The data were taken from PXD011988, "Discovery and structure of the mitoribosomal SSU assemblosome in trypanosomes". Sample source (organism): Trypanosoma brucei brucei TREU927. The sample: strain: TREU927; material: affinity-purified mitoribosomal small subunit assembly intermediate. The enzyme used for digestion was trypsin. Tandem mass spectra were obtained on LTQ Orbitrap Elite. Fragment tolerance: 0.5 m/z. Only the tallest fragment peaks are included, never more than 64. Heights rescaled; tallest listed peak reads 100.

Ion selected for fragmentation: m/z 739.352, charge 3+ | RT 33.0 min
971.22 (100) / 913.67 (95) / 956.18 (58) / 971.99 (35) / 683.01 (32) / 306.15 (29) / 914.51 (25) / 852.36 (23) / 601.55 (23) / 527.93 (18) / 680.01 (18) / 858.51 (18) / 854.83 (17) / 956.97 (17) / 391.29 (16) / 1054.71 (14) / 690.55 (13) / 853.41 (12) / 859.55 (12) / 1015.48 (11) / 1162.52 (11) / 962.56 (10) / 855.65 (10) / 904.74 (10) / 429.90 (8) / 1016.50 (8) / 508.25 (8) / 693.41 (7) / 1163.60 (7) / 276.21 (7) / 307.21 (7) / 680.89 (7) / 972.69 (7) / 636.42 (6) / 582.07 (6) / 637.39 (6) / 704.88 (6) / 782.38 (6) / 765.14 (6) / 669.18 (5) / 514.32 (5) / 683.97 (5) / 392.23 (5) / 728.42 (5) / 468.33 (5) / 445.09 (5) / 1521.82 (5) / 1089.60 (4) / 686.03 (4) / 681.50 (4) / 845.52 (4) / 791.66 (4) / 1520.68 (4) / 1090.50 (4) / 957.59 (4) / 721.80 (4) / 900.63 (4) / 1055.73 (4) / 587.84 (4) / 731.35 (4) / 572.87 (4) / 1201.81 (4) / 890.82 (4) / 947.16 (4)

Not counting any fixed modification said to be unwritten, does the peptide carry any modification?
The answer is no.

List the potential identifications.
{"FKDPVRDPVFYDTQSDMR": "99%"}

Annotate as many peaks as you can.
y16(2+) (971.22) | y15(2+) (913.67) | b16(2+) (956.18) | b11(2+) (683.01) | y2 (306.15) | y7 (852.36) | b10(2+) (601.55) | b9(2+) or b13(3+) (527.93) | y11(2+) (680.01) | b7 (858.51) | b14(2+) (854.83) | b3 (391.29) | b9 (1054.71) | y17(3+) (690.55) | y7 iso1 (853.41) | b7 iso1 (859.55) | y8 (1015.48) | y9 (1162.52) | y15-H2O(2+) (904.74) | b7(2+) (429.90) | y8 iso1 (1016.50) | y4 (508.25) | y9 iso1 (1163.60) | b2 (276.21) | y5 (636.42) | y9(2+) (582.07) | b3 iso1 (392.23) | y12-H2O(2+) (728.42) | b9 iso1 (1055.73) | y9-H2O(2+) (572.87) | b10 (1201.81) | b16-H2O(2+) (947.16)